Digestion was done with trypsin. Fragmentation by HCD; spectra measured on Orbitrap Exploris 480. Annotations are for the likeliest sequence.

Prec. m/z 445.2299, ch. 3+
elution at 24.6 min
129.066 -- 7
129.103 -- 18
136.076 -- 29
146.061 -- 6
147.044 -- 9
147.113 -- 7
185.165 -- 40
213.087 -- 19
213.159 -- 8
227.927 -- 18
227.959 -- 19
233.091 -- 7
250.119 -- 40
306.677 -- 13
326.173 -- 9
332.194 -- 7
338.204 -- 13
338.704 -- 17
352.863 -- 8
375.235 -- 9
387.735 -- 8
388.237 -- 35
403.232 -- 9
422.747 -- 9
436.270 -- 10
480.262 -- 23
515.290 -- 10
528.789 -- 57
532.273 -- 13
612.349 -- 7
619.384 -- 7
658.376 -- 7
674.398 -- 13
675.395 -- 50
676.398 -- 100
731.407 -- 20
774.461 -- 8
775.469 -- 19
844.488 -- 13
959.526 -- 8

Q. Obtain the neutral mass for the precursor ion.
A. 1332.668 Da. Working: subtract the proton mass 1.00728 from the m/z, then multiply by 3.

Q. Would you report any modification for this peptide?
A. No, none to report.

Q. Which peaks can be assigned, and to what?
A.
y1 +K: 147.113
y3 +GQ: 332.194
y4 +A: 403.232
y5 +E: 532.273
y7 +AK: 731.407
y8 +L: 844.488
y8(2+): 422.747
y9 +D: 959.526
y9(2+): 480.262
y10(2+) +P: 528.789
y10(3+): 352.863
y1-H2O: 129.103
a2: 250.119
internal-PDL: 326.173
immonium Y: 136.076

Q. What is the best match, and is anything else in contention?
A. NYPDLAKEAGQK
Match probability: 99%